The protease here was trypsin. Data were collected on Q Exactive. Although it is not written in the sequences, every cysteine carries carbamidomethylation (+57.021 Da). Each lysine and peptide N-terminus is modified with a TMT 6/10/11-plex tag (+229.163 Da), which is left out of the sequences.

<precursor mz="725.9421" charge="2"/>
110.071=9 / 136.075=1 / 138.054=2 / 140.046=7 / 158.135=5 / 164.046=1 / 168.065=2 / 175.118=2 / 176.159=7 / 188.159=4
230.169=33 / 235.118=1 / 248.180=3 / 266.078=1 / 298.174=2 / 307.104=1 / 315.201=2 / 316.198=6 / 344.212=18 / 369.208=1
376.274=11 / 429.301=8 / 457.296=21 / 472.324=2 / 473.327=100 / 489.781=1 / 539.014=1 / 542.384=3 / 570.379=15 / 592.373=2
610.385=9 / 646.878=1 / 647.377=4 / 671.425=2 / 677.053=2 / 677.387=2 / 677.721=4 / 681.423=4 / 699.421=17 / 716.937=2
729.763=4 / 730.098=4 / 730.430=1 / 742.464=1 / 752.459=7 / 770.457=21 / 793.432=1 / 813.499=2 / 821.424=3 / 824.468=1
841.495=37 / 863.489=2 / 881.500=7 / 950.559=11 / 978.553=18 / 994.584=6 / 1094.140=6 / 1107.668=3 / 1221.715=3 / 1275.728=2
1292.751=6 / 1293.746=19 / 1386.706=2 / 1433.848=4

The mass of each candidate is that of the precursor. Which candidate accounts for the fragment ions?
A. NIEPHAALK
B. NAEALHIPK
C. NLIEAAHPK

C fits best.

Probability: 99%
Peak labels: 110.071 -> imm H; 230.169 -> tag ion; 235.118 -> int. HP; 344.212 -> b1; 376.274 -> y1; 429.301 -> a2; 457.296 -> b2; 473.327 -> y2; 489.781 -> b7^2; 542.384 -> a3; 570.379 -> b3; 592.373 -> y3-H2O; 610.385 -> y3; 671.425 -> a4; 681.423 -> y4; 699.421 -> b4; 716.937 -> precursor-H2O^2; 742.464 -> a5; 752.459 -> y5; 770.457 -> b5; 813.499 -> a6; 824.468 -> b6-NH3; 841.495 -> b6; 863.489 -> y6-H2O; 881.500 -> y6; 950.559 -> a7; 978.553 -> b7; 994.584 -> y7; 1107.668 -> y8